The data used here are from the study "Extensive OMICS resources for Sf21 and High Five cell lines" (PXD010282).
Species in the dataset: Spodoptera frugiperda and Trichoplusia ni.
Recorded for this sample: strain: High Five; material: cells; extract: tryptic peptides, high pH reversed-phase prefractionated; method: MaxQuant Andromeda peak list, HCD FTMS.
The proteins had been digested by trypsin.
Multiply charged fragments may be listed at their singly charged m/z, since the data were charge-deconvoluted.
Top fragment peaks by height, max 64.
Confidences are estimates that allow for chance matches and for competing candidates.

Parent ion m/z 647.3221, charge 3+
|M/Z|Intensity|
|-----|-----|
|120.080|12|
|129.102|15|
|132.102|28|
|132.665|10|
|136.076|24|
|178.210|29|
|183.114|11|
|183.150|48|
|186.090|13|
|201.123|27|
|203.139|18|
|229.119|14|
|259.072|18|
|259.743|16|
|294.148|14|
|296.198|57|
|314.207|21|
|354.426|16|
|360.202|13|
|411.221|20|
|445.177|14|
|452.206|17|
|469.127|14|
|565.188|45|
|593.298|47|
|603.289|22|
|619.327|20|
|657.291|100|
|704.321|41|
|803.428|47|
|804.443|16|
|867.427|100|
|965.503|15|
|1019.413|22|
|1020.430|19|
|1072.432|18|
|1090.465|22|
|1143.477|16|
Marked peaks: y2 294.15, y5 657.29, y7 867.43, b2 201.12, b3 314.21, y1-H2O 129.10, y7-CH4SO 803.43, b2-H2O 183.11, b3-H2O 296.20, int PIAE 411.22, imm Y 136.08
Sequence: LSILQQM(ox)DQPIAEYM(ox)K
Est. probability: 90%
Modifications: oxidation on M7 and oxidation on M15
Formula: C84H138N20O28S2
Theoretical neutral mass: 1938.9431 Da
Matched intensity: 43%
Bond coverage: 5 of 15
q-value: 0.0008
Order not shown by the fragments: L1-S2, L4-Q9, P10-I11, A12-Y14, M15-K16